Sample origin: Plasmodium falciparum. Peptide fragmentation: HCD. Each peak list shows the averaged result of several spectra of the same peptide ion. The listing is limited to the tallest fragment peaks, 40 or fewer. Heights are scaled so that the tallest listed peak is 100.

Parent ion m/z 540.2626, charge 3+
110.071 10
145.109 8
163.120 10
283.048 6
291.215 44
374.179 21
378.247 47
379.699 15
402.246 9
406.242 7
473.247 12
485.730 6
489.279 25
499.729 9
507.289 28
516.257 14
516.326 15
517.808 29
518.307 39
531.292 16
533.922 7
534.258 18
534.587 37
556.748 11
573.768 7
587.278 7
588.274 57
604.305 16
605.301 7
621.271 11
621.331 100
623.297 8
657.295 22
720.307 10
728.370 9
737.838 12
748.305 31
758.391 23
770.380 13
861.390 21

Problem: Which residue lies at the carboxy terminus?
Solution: Lysine, K.

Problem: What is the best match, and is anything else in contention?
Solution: [+144.1021]-NDVDC[+57.0215]IHNESK[+144.1021] (almost certain)

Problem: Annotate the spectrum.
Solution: 110.071 [H immonium]; 145.109 [cleaved tag]; 291.215 [y1]; 374.179 [b2]; 378.247 [y2]; 379.699 [y5++]; 473.247 [b3]; 489.279 [y3-H2O]; 499.729 [b7++]; 507.289 [y3]; 516.257 [y7++]; 534.258 [parent-H2O+++]; 534.587 [parent-NH3+++]; 556.748 [b8++]; 573.768 [y8++]; 588.274 [b4]; 604.305 [y4-NH3]; 605.301 [y4-NH3 isotope]; 621.271 [b9++]; 621.331 [y4]; 720.307 [a5]; 748.305 [b5]; 758.391 [y5]; 861.390 [b6]

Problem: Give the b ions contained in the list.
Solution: b2, b3, b4, b5, b6, b7, b8 and b9.